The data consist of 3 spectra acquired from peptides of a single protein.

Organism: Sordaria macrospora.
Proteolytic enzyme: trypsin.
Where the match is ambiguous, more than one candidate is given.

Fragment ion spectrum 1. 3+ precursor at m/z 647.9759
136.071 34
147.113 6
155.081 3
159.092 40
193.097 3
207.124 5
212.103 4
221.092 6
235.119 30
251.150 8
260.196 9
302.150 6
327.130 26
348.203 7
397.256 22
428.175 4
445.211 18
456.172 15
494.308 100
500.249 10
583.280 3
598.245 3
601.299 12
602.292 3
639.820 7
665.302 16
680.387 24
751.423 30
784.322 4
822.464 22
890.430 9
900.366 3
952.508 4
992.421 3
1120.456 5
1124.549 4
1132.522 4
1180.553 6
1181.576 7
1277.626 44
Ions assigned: 147.113 = y1; 155.081 = internal-GP; 159.092 = Imm-W; 193.097 = a2; 207.124 = internal-PH-CO; 212.103 = internal-PGG; 221.092 = b2; 235.119 = internal-PH; 251.150 = internal-HI; 260.196 = y2; 327.130 = internal-PGGD; 348.203 = internal-PHI; 397.256 = y3; 445.211 = internal-PSLM[Oxidation]; 456.172 = internal-PGGDE; 494.308 = y4; 500.249 = b5-H2O; 601.299 = b6-CH4SO; 665.302 = b6; 680.387 = y5; 751.423 = y6; 822.464 = y7; 1120.456 = b11; 1277.626 = y12
Plausible peptides: {"YGPSLM[Oxidation]PGGDEAAWPHIK": "high"}

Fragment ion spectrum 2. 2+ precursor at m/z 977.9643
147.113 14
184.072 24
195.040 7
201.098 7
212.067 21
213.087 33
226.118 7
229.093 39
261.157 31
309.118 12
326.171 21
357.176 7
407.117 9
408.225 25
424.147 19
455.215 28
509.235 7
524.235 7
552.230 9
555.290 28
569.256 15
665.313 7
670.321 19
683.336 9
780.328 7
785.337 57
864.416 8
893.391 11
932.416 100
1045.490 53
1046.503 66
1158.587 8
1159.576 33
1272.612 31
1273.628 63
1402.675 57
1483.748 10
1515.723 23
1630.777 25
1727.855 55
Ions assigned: 147.113 = y1; 201.098 = a2; 212.067 = b2-NH3; 213.087 = internal-PD; 229.093 = b2; 261.157 = y2; 309.118 = b3-NH3; 326.171 = internal-PDL; 357.176 = internal-LEN; 408.225 = y3; 424.147 = b4-NH3; 455.215 = internal-PDLE; 555.290 = y4; 569.256 = internal-PDLEN; 670.321 = y5; 780.328 = b7-NH3; 785.337 = y6; 893.391 = b8-NH3; 932.416 = y7; 1045.490 = y8; 1158.587 = y9; 1272.612 = y10
Plausible peptides: {"NNPDLENLLFDDFFNK": "high"}

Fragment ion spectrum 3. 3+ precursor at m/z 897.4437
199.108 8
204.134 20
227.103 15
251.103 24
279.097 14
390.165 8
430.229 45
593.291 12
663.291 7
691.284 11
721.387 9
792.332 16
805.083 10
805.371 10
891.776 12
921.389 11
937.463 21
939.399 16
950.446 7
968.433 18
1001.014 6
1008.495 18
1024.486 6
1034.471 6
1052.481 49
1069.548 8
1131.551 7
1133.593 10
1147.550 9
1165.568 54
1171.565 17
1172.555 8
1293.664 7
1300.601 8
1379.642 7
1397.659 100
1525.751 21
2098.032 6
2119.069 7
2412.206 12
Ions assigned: 199.108 = internal-PE-CO; 204.134 = y2; 227.103 = internal-PE; 251.103 = a2; 279.097 = b2; 390.165 = internal-PEY; 430.229 = y4; 593.291 = y5; 663.291 = a6; 691.284 = b6; 721.387 = y6; 792.332 = b7; 921.389 = b8-H2O; 937.463 = y8; 939.399 = b8; 1008.495 = y9; 1024.486 = a9; 1034.471 = b9-H2O; 1052.481 = b9; 1147.550 = b10-H2O; 1165.568 = b10; 1171.565 = y10; 1293.664 = b11; 1300.601 = y11; 1379.642 = y12-H2O; 1397.659 = y12; 1525.751 = y13; 2098.032 = b18; 2119.069 = y18-H2O; 2412.206 = y21
Plausible peptides: {"DYFGAHTFLIKPEYASEKYPEGK": "high"}

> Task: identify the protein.
6-phosphogluconate dehydrogenase, decarboxylating (SMACR_02832, A0A8S9A005).

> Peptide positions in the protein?
YGPSLMPGGDEAAWPHIK (139-156), NNPDLENLLFDDFFNK (384-399), DYFGAHTFLIKPEYASEKYPEGK (450-472).

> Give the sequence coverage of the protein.
57 out of 492 residues (12%).